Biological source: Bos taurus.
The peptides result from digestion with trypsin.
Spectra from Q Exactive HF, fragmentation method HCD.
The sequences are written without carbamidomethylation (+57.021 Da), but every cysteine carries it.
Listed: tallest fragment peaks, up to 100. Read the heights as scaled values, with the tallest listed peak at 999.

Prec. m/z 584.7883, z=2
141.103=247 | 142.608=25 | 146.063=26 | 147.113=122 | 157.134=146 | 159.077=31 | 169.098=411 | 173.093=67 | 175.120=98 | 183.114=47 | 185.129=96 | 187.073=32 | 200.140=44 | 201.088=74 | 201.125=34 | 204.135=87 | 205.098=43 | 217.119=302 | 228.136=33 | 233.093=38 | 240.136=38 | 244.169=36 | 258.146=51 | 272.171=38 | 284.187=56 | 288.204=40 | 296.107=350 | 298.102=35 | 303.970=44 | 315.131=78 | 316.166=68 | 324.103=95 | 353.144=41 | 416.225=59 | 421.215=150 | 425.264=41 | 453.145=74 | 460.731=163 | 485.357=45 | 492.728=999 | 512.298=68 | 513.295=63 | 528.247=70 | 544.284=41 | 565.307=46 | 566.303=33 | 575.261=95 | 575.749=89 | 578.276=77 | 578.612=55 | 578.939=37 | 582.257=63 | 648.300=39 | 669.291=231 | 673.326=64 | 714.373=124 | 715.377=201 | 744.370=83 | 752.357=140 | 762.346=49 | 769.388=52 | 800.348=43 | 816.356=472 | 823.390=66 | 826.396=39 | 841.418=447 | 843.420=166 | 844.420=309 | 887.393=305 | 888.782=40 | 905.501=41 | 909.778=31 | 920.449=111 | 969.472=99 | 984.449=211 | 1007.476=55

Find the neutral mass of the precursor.
The calculation (m/z − 1.00728) × 2 returns 1167.562 Da.

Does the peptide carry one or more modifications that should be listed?
Yes, the peptide carries oxidation on M8.

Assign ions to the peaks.
147.113 -> y1 +K, 582.257 -> y5, 669.291 -> y6 +S, 816.356 -> y7 +F, 887.393 -> y8 +A, 984.449 -> y9 +P, 492.728 -> y9++, 528.247 -> y10++ +A, 185.129 -> b2 +IA, 752.357 -> y7-CH4SO, 920.449 -> y9-CH4SO, 460.731 -> y9-CH4SO++, 844.420 -> b9-CH4SO, 157.134 -> a2, 240.136 -> internal APA, 316.166 -> internal PAF

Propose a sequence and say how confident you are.
IAPAFSSM(ox)SNK (confidence 99%)

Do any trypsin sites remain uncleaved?
None were missed.

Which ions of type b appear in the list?
b2.

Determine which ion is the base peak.
The identity of the m/z 492.728 peak is y9++: the last 9 residues (PAFSSMSNK), charge 2+.